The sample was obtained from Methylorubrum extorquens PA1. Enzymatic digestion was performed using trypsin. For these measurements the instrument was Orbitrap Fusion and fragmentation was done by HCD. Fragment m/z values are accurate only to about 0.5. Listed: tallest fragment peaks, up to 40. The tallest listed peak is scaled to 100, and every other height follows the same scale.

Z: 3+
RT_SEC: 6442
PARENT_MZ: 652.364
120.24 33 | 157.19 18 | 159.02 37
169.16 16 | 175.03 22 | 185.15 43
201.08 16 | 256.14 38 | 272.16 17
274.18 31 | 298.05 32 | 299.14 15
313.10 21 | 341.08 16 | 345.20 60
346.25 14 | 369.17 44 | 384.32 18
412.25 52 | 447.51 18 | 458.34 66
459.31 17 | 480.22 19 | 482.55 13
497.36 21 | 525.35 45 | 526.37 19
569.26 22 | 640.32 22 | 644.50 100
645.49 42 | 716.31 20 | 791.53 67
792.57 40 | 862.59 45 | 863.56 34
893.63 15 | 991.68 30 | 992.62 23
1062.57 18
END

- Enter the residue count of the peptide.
  Residue count: 19.

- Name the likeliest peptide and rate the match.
  LAALGVPAEAAEAFWLAVR [99%]

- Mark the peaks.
  Imm-F: 120.24
a2+: 157.19
Imm-W: 159.02
y1+: 175.03
b2+: 185.15
b3+: 256.14
y2+: 274.18
y3+: 345.20
b4+: 369.17
b10++: 447.51
y4+: 458.34
y4+ isotope: 459.31
a6+: 497.36
b6+: 525.35
b6+ isotope: 526.37
y5+: 644.50
y5+ isotope: 645.49
y13++: 716.31
y6+: 791.53
y6+ isotope: 792.57
y7+: 862.59
b10+: 893.63
y8+: 991.68
y8+ isotope: 992.62
y9+: 1062.57

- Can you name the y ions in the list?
  y1, y2, y3, y4, y5, y6, y7, y8, y9 and y13.

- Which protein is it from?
  Glutamate--tRNA ligase 2 (gltX2, A9W982), residues 328 to 346.

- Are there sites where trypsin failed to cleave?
  Zero.

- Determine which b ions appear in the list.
  b2, b3, b4, b6 and b10.